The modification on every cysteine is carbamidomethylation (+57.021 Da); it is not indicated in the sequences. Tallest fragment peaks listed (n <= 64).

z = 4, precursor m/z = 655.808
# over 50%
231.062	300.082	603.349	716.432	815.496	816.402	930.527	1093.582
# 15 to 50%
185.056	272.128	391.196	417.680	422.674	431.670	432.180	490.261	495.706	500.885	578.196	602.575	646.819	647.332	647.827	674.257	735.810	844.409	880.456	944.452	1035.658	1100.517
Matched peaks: 391.20 -> y3, 490.26 -> y4, 603.35 -> y5, 716.43 -> y6, 815.50 -> y7, 930.53 -> y8, 1093.58 -> y9, 844.41 -> y17++, 231.06 -> b2, 431.67 -> b9++, 495.71 -> b11++, 602.58 -> b20+++, 300.08 -> b3-H2O, 422.67 -> b9-H2O++
Possible identities:
1) DDSAAHAGHAGAASGGGHYDVLIVSER (confidence 0.90)
Mods: none
Chemical formula: C109H166N36O40
Calculated monoisotopic mass: 2619.2062 Da
Protein: Regulator of penicillin binding proteins and beta lactamase transcription (Morphogene) (bolA, Q1LM80)
Measured neutral mass: 2619.203 Da
Residues the ladder does not order: S3-H9, A12-H18, S25-R27

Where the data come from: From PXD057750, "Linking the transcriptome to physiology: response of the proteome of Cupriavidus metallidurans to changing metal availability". Material from Cupriavidus metallidurans CH34 was analysed. The sample: medium: Tris-buffered mineral salt medium with sodium gluconate. The digestion used trypsin. Tandem mass spectra were obtained on Orbitrap Exploris 480 by means of HCD fragmentation.